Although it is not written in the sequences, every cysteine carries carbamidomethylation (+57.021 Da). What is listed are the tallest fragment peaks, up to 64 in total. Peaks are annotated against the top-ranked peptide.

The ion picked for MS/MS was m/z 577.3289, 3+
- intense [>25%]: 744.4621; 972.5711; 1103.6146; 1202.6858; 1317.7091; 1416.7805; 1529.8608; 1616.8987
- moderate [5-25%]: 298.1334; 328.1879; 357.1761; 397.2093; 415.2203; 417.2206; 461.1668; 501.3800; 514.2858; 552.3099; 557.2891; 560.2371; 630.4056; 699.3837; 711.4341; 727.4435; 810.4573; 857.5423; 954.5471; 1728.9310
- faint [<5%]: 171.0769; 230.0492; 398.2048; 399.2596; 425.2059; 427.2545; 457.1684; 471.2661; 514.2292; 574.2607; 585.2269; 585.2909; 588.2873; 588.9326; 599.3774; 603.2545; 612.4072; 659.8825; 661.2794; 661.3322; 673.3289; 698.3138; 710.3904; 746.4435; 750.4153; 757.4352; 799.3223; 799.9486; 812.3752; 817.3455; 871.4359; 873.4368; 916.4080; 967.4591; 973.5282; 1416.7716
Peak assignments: 501.3800 -> y4; 744.4621 -> y6; 857.5423 -> y7; 972.5711 -> y8; 1103.6146 -> y9; 552.3099 -> y9^2; 1202.6858 -> y10; 1317.7091 -> y11; 1416.7805 -> y12; 1529.8608 -> y13; 1616.8987 -> y14; 873.4368 -> b8; 612.4072 -> y5-H2O; 727.4435 -> y6-NH3; 799.9486 -> y14-H2O^2; 328.1879 -> internal LVD; 357.1761 -> internal LNE; 415.2203 -> internal SLVD; 427.2545 -> internal LVDV; 461.1668 -> internal DVMD
Hits:
* LSLVDVMDLNELLKK, 0.99
Mods: none
Calculated monoisotopic mass: 1728.9696 Da
Explained intensity: 75%
Bonds covered: 10 of 14
Measured neutral mass: 1728.965 Da
Stretches of unproven order: N10-E11, L12-K15

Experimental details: This one is from Adineta vaga. Digestion enzyme: trypsin. Spectra from timsTOF Pro.